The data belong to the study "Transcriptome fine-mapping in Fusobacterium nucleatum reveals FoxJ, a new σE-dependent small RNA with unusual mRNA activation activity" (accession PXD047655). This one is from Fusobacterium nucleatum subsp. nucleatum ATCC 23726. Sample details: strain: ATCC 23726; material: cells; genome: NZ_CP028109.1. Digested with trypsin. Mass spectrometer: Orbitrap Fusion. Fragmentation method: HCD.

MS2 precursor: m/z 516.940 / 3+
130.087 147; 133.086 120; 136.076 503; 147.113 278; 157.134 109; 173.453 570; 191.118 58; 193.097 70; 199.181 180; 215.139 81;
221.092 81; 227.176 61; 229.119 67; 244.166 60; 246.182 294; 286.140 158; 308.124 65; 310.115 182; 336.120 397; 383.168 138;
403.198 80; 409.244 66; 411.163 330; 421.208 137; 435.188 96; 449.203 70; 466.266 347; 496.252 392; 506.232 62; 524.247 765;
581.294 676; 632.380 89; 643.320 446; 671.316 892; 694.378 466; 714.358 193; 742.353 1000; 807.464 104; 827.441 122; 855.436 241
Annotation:
147.113  y(1) +K
246.182  y(2) +V
409.244  y(3) +Y
466.266  y(4) +G
581.294  y(5) +D
694.378  y(6) +I
807.464  y(7) +L
310.115  b(2) +DH[Carbamidomethyl]
411.163  b(3) +T
524.247  b(4) +L
671.316  b(5) +F
742.353  b(6) +A
855.436  b(7) +L
130.087  y(1)-NH3
506.232  b(4)-H2O
643.320  b(11)-H2O²⁺
383.168  a(3)
496.252  a(4)
714.358  a(6)
827.441  a(7)
193.097  internal GY-CO
199.181  internal LI-CO
215.139  internal TL
221.092  internal GY
227.176  internal LI
229.119  internal ID
286.140  internal IDG
336.120  internal DGY
435.188  internal DGYV
449.203  internal IDGY
136.076  imm Y
Call: DH[Carbamidomethyl]TLFALIDGYVK (confidence 0.60); alternatively [Carbamidomethyl]-DHTLFALIDGYVK (confidence 0.10)